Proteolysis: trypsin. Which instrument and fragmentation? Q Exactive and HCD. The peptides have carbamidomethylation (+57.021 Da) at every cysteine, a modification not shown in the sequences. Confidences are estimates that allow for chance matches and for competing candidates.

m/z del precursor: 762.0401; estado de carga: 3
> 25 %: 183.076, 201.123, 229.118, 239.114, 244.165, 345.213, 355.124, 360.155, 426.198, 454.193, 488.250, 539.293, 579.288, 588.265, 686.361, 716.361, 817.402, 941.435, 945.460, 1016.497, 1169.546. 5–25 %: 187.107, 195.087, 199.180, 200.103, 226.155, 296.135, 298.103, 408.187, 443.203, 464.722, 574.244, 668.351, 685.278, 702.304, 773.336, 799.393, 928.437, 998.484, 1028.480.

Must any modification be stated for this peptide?
Yes, it bears cyclisation to pyroglutamate on the N-terminus.

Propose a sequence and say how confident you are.
(pyro)-QADGVKPFDLDVAQMFGHTPK
Reliability: confident

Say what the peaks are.
1169.546 b11
426.198 a5
355.124 b4
454.193 b5
244.165 y2
941.435 b9
686.361 y6
817.402 y7
1016.497 y9
360.155 internal PFD
588.265 internal PFDLD
183.076 b2
539.293 y5
345.213 y3
229.118 internal DL
488.250 internal KPFD
239.114 internal HT
945.460 y8
201.123 internal DL-CO
200.103 internal AQ
928.437 y8-NH3
443.203 internal FGHT
298.103 b3
296.135 internal GHT
226.155 y2-H2O
464.722 y8-NH3(2+)
195.087 internal GH
668.351 y6-H2O
799.393 y7-H2O
998.484 y9-H2O